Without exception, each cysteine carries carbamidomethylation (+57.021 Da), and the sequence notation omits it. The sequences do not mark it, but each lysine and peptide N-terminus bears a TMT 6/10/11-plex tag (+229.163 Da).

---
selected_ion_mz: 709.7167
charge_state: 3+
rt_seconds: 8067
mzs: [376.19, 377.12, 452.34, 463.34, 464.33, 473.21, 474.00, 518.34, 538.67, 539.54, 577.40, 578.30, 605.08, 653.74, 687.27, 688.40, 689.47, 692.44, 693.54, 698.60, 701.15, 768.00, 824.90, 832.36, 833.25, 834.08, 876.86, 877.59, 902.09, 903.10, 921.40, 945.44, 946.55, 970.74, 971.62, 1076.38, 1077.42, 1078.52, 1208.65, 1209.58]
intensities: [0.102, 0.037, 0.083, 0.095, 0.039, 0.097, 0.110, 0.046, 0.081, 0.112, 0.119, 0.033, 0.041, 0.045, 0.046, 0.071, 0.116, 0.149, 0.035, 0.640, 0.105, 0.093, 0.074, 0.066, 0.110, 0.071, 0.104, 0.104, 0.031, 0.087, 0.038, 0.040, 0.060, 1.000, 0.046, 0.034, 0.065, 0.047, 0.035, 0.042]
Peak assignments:
376.19,y1
377.12,y1 13C
463.34,y2
464.33,y2 13C
473.21,b6++
538.67,b7++
577.40,y3
578.30,y3 13C
688.40,y4-NH3
832.36,b5
833.25,b12++
876.86,b13++
945.44,b6
1076.38,b7
Best candidate: VDFLQLMMNTQNSK 90%
Modifications: only the fixed ones | Chemical formula: C87[13C]8H157N21[15N]2O27S2 | Calculated monoisotopic mass: 2126.1270 Da | Mass error: +0.6 ppm | Bond coverage: 6 of 13 | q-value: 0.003

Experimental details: The biological material was derived from Mus musculus. Liver lysed in urea/EPPS, reduced, alkylated, Lys-C/trypsin digested, TMT11plex labelled with pooled reference channel, basic pH reversed-phase fractionation (12 of 24 fractions), nanoLC on Accucore C18, Orbitrap Fusion Lumos SPS-MS3. Experimental condition: material: liver; strain: Collaborative Cross inbred strains (mixed); mixed: 10 Collaborative Cross mice of both sexes plus pooled reference channel. Protease for the digest: trypsin. Acquisition: CID on Orbitrap Fusion Lumos. Expect fragment mass errors of up to 0.5 m/z.